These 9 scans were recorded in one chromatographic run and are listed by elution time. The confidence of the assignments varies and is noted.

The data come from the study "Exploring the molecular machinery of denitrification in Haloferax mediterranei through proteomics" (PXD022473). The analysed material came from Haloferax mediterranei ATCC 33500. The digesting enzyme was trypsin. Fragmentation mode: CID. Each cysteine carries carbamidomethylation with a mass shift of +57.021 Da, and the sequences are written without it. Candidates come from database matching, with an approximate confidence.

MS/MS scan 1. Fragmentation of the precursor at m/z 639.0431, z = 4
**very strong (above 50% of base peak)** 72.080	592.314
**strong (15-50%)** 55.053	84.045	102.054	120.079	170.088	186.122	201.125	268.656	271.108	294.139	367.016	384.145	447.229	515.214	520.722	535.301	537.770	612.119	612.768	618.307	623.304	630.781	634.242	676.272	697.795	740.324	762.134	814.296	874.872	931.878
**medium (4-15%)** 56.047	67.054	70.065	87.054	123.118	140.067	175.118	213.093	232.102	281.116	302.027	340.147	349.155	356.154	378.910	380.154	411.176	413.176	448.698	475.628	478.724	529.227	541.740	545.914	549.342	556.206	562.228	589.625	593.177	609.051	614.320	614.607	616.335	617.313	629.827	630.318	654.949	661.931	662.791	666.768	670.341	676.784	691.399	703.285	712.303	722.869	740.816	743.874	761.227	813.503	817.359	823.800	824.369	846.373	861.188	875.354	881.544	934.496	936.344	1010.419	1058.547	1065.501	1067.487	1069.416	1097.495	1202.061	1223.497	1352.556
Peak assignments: [(72.080, "Imm-V"), (592.314, "y5"), (535.301, "y4"), (931.878, "b17^2"), (740.324, "b13^2"), (874.872, "b16^2"), (676.272, "b11^2"), (120.079, "Imm-F"), (201.125, "b2"), (84.045, "Imm-E-18"), (537.770, "y10^2"), (102.054, "Imm-E"), (87.054, "Imm-N"), (817.359, "b15^2"), (691.399, "y6"), (175.118, "y1"), (703.285, "b12-17^2"), (70.065, "Imm-P"), (1223.497, "b10")]
Likeliest peptide: TVEM(ox)HHEEVDQAGPGDNVGFNVR
Confidence in the match: fairly confident, 90%
Other possibilities: none close
Calculated mass: 2552.1350 Da | Error: +3.2 ppm | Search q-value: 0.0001 | Organism: Haloferax mediterranei

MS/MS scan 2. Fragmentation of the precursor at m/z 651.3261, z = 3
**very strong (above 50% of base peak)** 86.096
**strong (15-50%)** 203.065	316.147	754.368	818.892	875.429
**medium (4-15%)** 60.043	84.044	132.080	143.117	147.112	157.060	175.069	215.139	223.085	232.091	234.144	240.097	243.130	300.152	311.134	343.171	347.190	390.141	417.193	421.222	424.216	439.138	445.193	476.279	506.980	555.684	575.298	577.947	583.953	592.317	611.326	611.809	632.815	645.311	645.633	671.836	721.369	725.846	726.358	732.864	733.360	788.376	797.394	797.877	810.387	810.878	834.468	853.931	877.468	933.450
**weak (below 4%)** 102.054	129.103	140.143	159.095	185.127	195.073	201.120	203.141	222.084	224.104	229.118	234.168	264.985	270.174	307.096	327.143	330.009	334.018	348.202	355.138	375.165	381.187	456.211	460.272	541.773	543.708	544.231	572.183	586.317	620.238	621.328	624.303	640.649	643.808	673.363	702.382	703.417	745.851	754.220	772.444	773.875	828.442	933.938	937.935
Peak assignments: [(86.096, "Imm-L/I"), (754.368, "y12^2"), (818.892, "y13^2"), (316.147, "b3"), (733.360, "y6-17"), (445.193, "b4"), (60.043, "Imm-S"), (645.311, "p-18^3"), (810.387, "y13-17^2"), (424.216, "y7-18^2"), (84.044, "Imm-E-18"), (417.193, "a4"), (645.633, "p-17^3"), (147.112, "y1"), (201.120, "a2"), (745.851, "y12-17^2"), (229.118, "b2"), (102.054, "Imm-E")]
Likeliest peptide: LDSELRNMQDLVEDFK
Confidence in the match: doubtful, 25%
Other possibilities: other [leaning, 75%]

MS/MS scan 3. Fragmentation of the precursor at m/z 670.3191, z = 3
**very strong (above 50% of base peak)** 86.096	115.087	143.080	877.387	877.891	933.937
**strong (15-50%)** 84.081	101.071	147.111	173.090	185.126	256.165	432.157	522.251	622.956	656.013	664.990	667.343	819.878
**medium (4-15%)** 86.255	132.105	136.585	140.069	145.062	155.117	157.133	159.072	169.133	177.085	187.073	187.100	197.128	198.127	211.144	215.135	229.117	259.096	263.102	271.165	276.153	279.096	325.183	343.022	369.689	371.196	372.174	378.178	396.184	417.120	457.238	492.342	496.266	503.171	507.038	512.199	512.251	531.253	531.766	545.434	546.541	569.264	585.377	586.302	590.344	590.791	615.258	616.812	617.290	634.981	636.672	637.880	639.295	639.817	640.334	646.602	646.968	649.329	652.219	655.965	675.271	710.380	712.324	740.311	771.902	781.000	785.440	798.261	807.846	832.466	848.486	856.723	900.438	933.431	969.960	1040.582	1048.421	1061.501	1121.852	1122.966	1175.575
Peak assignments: [(86.096, "Imm-L/I"), (143.080, "b2"), (115.087, "a2"), (877.891, "y14^2+i"), (877.387, "y14^2"), (933.937, "y15^2"), (819.878, "y13^2"), (256.165, "b3"), (622.956, "y15^3"), (84.081, "Imm-K-17"), (522.251, "y8-18^2"), (147.111, "y1"), (531.253, "y8^2"), (276.153, "y2"), (1061.501, "y8"), (371.196, "b4"), (417.120, "int. DADD"), (372.174, "int. LEE")]
Likeliest peptide: AALDADDYLEELEREEK
Confidence in the match: fairly confident, 90%
Other possibilities: none close
Calculated mass: 2007.9273 Da | Error: +4.1 ppm | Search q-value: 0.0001 | Organism: Haloferax mediterranei

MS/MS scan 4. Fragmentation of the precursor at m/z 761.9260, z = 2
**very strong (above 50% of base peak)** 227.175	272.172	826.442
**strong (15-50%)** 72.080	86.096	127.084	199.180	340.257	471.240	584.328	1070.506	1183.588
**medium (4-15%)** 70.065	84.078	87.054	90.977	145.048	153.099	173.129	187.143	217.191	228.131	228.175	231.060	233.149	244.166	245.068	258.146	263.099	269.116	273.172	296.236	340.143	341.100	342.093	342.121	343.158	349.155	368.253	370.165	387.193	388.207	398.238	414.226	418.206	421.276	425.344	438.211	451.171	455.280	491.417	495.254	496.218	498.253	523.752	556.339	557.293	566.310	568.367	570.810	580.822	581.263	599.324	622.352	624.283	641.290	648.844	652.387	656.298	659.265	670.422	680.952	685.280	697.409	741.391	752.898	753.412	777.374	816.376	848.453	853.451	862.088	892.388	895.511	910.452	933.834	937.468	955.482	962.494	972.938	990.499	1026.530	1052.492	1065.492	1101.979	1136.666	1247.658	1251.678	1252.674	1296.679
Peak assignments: [(272.172, "y2"), (227.175, "b2"), (826.442, "y8"), (340.257, "b3"), (199.180, "a2"), (86.096, "Imm-L/I"), (1070.506, "y10"), (471.240, "int. LLDE"), (1183.588, "y11"), (70.065, "Imm-P"), (955.482, "y9"), (1296.679, "y12"), (568.367, "b5"), (648.844, "y12^2"), (753.412, "p-17^2"), (1052.492, "y10-18"), (937.468, "y9-18"), (697.409, "b6"), (387.193, "y3"), (1251.678, "b12"), (1136.666, "b11"), (895.511, "b8"), (370.165, "y3-17")]
Likeliest peptide: ILLLDEPTAGLDPR
Confidence in the match: confident, 99%
Other possibilities: none close
Calculated mass: 1521.8403 Da | Error: -1.8 ppm | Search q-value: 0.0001 | Organism: Haloferax mediterranei

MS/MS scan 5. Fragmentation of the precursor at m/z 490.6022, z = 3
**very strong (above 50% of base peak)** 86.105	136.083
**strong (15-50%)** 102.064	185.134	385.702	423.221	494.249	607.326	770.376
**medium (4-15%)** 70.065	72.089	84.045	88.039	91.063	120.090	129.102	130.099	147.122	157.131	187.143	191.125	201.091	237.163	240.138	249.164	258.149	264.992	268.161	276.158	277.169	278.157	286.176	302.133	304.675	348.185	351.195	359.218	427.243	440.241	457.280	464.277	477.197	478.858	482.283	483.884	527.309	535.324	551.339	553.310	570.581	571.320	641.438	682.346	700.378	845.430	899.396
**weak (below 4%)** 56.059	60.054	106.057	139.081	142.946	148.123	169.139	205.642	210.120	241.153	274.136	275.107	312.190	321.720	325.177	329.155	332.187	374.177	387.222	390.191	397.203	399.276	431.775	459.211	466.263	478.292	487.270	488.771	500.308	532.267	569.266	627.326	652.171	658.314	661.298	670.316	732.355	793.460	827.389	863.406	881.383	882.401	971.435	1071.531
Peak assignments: [(494.249, "y4"), (423.221, "y3"), (385.702, "y6^2"), (84.045, "Imm-E-18"), (276.158, "y2"), (700.378, "b7"), (157.131, "a2"), (129.102, "y1-18"), (845.430, "b8-18"), (258.149, "y2-18"), (500.308, "b5"), (1071.531, "y9")]
Likeliest peptide: LALTTAEYLAFEK
Confidence in the match: fairly confident, 90%
Other possibilities: none close
Calculated mass: 1468.7813 Da | Error: +2.3 ppm | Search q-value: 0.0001 | Organism: Haloferax mediterranei

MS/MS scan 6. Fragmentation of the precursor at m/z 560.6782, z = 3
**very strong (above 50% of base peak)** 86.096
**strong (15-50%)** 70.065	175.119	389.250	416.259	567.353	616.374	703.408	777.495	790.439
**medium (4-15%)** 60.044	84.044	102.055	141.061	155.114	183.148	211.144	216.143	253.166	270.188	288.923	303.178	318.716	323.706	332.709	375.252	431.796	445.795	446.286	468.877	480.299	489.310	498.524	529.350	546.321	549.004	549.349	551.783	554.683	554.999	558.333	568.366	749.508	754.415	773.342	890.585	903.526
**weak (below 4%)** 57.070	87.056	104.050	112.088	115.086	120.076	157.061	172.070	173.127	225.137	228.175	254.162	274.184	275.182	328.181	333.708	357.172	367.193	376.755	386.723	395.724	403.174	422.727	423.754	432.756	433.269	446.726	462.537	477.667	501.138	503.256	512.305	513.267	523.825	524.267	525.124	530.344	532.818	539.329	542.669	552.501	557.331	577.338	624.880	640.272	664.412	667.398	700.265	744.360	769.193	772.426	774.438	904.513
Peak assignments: [(86.096, "Imm-L/I"), (70.065, "Imm-P"), (790.439, "y7"), (777.495, "b7"), (567.353, "b5"), (175.119, "y1"), (703.408, "y6"), (416.259, "y3"), (389.250, "b7^2"), (616.374, "y5"), (332.709, "b6^2"), (323.706, "b6-18^2"), (60.044, "Imm-S"), (529.350, "y4"), (270.188, "b2"), (903.526, "y8"), (211.144, "int. PL"), (489.310, "b9^2"), (445.795, "b8^2"), (303.178, "y2"), (480.299, "b9-18^2"), (84.044, "Imm-Q-17"), (549.349, "b5-18"), (183.148, "int. PL-28"), (890.585, "b8"), (554.999, "p-17^3"), (253.166, "b2-17"), (554.683, "p-18^3"), (395.724, "y7^2"), (523.825, "b10-18^2"), (112.088, "Imm-R-17"), (254.162, "int. RP"), (532.818, "b10^2"), (557.331, "y10^2"), (772.426, "y7-18"), (275.182, "b5-18^2"), (664.412, "b6"), (386.723, "y7-18^2")]
Likeliest peptide: IRPLSPLLSSSLLQR
Confidence in the match: confident, 99%
Other possibilities: none close
Calculated mass: 1679.0094 Da | Error: +2.0 ppm | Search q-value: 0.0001 | Organism: Haloferax mediterranei

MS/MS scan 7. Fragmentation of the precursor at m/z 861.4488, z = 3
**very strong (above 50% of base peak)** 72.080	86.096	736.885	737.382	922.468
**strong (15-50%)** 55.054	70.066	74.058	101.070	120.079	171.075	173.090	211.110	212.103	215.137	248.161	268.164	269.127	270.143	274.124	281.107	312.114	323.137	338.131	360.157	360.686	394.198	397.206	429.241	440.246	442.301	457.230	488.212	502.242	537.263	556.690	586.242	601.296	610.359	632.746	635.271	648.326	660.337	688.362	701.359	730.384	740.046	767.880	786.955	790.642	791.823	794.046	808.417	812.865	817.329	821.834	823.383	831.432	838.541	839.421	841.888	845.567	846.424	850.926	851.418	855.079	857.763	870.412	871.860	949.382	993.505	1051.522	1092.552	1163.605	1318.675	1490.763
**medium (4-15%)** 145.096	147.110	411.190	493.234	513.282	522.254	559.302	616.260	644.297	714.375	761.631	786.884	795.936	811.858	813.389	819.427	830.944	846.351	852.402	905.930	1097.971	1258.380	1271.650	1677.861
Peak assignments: [(86.096, "Imm-L/I"), (737.382, "b15-17^2"), (736.885, "b15-18^2"), (922.468, "y8"), (72.080, "Imm-V"), (808.417, "y7"), (1092.552, "y10"), (1318.675, "b13"), (701.359, "b14-18^2"), (993.505, "y9"), (440.246, "int. PAVTA"), (488.212, "b5"), (360.157, "b3"), (1051.522, "b10"), (601.296, "b6"), (120.079, "Imm-F"), (101.070, "Imm-Q"), (70.066, "Imm-P"), (1490.763, "b15"), (268.164, "int. PAV"), (397.206, "y3"), (1163.605, "y11"), (830.944, "b17^2"), (147.110, "y1"), (493.234, "y4-18"), (714.375, "b7")]
Likeliest peptide: (pyro)-QFTAGILEHAPAVTAVANPTVNSYK
Confidence in the match: confident, 99%
Other possibilities: none close
Calculated mass: 2581.3177 Da | Error: +2.7 ppm | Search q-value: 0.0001 | Organism: Haloferax mediterranei

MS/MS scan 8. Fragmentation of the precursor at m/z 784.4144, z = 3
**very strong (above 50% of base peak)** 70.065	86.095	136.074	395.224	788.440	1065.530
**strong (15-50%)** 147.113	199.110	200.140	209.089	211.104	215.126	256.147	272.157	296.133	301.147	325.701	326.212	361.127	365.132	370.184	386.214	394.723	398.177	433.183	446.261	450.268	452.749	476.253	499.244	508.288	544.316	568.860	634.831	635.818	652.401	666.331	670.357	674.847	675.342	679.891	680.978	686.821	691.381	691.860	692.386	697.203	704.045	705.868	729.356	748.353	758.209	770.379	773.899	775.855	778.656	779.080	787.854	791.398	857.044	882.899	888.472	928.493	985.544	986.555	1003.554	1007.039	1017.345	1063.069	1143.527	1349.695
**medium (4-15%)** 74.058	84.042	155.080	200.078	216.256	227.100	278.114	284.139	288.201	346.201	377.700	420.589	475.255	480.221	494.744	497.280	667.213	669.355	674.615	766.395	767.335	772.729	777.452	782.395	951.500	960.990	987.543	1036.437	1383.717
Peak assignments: [(136.074, "Imm-Y"), (70.065, "Imm-P"), (788.440, "y7"), (86.095, "Imm-L/I"), (1065.530, "y9"), (986.555, "b10-18+i"), (985.544, "b10-18"), (452.749, "b9^2"), (674.847, "y11^2"), (476.253, "y8^2"), (928.493, "y16^2"), (296.133, "int. TGH"), (666.331, "y11-17^2"), (544.316, "y5"), (209.089, "b2-18"), (691.860, "b13-18^2"), (199.110, "a2"), (1063.069, "y19^2"), (773.899, "b14-17^2"), (634.831, "b12-18^2"), (1003.554, "b10"), (386.214, "y7-17^2"), (691.381, "y6"), (394.723, "y7^2"), (791.398, "b8"), (227.100, "b2"), (1383.717, "b13-17"), (782.395, "b14^2"), (951.500, "y8"), (74.058, "Imm-T"), (346.201, "y6^2")]
Likeliest peptide: EPLGVTGHIVPWNYPFQLAGR
Confidence in the match: confident, 99%
Other possibilities: none close
Calculated mass: 2350.2222 Da | Error: -0.4 ppm | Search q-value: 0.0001 | Organism: Haloferax mediterranei

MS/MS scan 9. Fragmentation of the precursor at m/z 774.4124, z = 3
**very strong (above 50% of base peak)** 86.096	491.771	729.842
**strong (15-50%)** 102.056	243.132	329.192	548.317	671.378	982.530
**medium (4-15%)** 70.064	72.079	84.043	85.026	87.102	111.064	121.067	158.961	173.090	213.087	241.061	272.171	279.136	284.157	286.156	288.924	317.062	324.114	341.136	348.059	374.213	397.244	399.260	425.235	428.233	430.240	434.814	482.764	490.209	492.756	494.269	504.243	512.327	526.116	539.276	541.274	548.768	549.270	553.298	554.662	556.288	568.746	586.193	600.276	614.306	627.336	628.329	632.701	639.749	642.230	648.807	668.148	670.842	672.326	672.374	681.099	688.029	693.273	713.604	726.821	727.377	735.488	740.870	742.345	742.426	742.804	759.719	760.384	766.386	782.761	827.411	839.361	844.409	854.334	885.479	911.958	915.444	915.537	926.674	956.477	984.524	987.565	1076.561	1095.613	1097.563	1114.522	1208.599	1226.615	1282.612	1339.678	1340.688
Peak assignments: [(86.096, "Imm-L/I"), (491.771, "y9^2"), (982.530, "y9"), (329.192, "y3"), (243.132, "b2"), (671.378, "y6"), (548.317, "y10^2"), (556.288, "b5"), (1226.615, "b11"), (72.079, "Imm-V"), (627.336, "b6"), (430.240, "y4"), (70.064, "Imm-P"), (482.764, "y9-18^2"), (1097.563, "b10"), (213.087, "int. PD"), (1095.613, "y10"), (84.043, "Imm-E-18"), (1340.688, "b12+i"), (553.298, "int. PDVIQ"), (541.274, "y5-17"), (1208.599, "b11-18"), (425.235, "int. LPDV"), (885.479, "y8"), (1339.678, "b12")]
Likeliest peptide: LEALEALDELELPDVIQTPGR
Confidence in the match: confident, 99%
Other possibilities: none close
Calculated mass: 2320.2162 Da | Error: -0.4 ppm | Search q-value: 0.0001 | Organism: Haloferax mediterranei